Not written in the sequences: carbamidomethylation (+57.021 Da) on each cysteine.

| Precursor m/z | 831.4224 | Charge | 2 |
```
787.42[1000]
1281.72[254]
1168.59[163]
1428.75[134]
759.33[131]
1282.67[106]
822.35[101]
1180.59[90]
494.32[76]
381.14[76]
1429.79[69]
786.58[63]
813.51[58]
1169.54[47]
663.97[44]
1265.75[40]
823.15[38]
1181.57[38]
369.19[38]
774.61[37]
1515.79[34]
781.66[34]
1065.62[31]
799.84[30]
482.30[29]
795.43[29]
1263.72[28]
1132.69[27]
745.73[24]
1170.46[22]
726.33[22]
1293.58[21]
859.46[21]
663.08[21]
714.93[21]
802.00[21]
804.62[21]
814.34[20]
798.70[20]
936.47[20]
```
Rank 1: AVVVIDENDNVIFSQ
Confidence in the match: high
Mods: none
Calculated monoisotopic mass: 1660.8308 Da
Matched intensity: 41%
Bonds covered: 8 of 14
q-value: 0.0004
Precursor neutral mass: 1660.830 Da
Cleavage: one end was not made by the enzyme
Assignments: {"369.19": "b4", "381.14": "y3", "482.30": "b5", "494.32": "y4", "726.33": "b7", "936.47": "y8", "1065.62": "y9", "1168.59": "b11", "1169.54": "b11 isotope", "1180.59": "y10", "1181.57": "y10 isotope", "1263.72": "b12-H2O", "1281.72": "b12", "1282.67": "b12 isotope", "1293.58": "y11", "1428.75": "b13", "1429.79": "b13 isotope", "1515.79": "b14"}

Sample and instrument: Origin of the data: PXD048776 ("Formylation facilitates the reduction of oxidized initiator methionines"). Taxon: Escherichia coli. The sample: method: C18 nanoLC, Orbitrap Fusion Lumos, positive mode, DDA CID. Digestion was done with trypsin. The method of fragmentation was CID. Fragment m/z values are accurate only to about 0.5.